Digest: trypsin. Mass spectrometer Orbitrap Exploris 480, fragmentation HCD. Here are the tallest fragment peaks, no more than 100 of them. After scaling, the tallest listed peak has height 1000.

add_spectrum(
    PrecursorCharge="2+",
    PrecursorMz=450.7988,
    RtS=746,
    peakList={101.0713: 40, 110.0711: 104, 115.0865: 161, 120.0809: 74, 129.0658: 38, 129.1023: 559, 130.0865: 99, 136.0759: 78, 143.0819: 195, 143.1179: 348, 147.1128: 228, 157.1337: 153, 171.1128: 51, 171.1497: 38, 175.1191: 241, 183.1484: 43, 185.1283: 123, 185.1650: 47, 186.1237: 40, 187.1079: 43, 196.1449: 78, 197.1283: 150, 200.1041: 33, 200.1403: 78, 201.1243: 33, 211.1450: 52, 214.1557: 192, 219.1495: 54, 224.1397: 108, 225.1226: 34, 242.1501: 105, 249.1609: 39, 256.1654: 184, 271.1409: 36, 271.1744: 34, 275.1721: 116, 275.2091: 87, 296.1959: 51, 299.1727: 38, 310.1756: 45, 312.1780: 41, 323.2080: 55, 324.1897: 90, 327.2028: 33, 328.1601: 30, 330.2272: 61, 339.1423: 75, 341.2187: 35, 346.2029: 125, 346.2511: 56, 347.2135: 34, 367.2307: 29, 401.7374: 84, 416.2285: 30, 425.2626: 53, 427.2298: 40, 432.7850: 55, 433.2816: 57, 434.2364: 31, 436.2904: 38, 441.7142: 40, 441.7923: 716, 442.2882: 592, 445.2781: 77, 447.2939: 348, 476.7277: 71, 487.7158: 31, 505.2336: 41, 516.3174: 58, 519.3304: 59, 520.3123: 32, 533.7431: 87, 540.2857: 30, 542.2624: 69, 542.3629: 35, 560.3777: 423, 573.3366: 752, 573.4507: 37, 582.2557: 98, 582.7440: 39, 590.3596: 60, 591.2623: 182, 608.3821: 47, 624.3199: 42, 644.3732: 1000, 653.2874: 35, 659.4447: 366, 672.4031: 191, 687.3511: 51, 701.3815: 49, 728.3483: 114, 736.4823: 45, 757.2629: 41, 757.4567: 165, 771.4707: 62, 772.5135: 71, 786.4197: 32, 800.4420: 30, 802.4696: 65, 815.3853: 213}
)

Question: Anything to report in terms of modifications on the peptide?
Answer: Nope.

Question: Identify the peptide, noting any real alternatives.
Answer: QLVLTAKK (firm)

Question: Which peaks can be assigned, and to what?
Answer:
- precursor-H2O(2+), 441.7923
- precursor-NH3(2+), 442.2882
- y1-H2O, 129.1023
- y5, 560.3777
- y6, 659.4447
- y4, 447.2939
- y1, 147.1128
- a2, 214.1557
- b2-H2O, 224.1397
- b2, 242.1501
- y1-NH3, 130.0865
- b3-NH3, 324.1897
- y2, 275.2091
- y6(2+), 330.2272
- b3-H2O, 323.2080
- b6-H2O, 608.3821
- a1, 101.0713
- b4-H2O, 436.2904
- y5-H2O, 542.3629
- b3, 341.2187
- b2-NH3, 225.1226
Likely co-fragmented peptide: AAIAGAVAGAK, 2+, precursor 450.27. Ions: b2 143.0819, b3 256.1654, y3 275.1721, b4 327.2028, y5 445.2781, y6 516.3174, y7 573.3366, y8 644.3732, y9 757.4567